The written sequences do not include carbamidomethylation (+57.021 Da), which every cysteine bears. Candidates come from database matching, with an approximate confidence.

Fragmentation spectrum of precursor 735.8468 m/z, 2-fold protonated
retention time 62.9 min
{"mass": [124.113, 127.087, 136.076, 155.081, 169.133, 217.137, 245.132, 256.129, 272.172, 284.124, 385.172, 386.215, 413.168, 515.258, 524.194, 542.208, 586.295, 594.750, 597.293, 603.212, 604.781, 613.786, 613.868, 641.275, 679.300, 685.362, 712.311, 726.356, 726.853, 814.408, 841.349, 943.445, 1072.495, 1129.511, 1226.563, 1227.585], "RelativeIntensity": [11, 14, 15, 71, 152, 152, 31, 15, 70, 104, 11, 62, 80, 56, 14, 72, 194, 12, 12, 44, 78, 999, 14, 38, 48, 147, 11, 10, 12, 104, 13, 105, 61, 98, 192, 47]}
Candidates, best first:
#1 LMPGEEEVAENPR, probability 99%
Molecular formula: C61H99N17O23S
Error: -2.0 ppm
Intensity explained: 88%
Bonds covered: 11 of 12
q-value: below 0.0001
Protein match: Ribosomal RNA small subunit methyltransferase H (rsmH, P60391)
Location: 287-299
Species: Escherichia coli
Marked peaks: 127.087 = int. PG-CO | 155.081 = int. PG | 217.137 = a2 | 245.132 = b2 | 272.172 = y2 | 284.124 = int. PGE | 386.215 = y3 | 413.168 = int. PGEE | 515.258 = y4 | 542.208 = int. PGEEE | 586.295 = y5 | 604.781 = y11-H2O++ | 613.786 = y11++ | 641.275 = int. PGEEEV | 679.300 = y12++ | 685.362 = y6 | 726.853 = parent-H2O++ | 814.408 = y7 | 943.445 = y8 | 1072.495 = y9 | 1129.511 = y10 | 1226.563 = y11

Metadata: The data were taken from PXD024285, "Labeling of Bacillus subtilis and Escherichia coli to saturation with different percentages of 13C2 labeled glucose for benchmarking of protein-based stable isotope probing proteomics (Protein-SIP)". The study's record names Escherichia coli and Bacillus subtilis subsp. subtilis 6051-HGW. The sample: strain: K12; material: cells; medium: M9 minimal medium with glucose; treatment: glucose-2-13C labeling; dose: 0% 13C2 glucose (natural abundance). Protease for the digest: trypsin. MS instrument: Q Exactive Plus | fragmentation: HCD.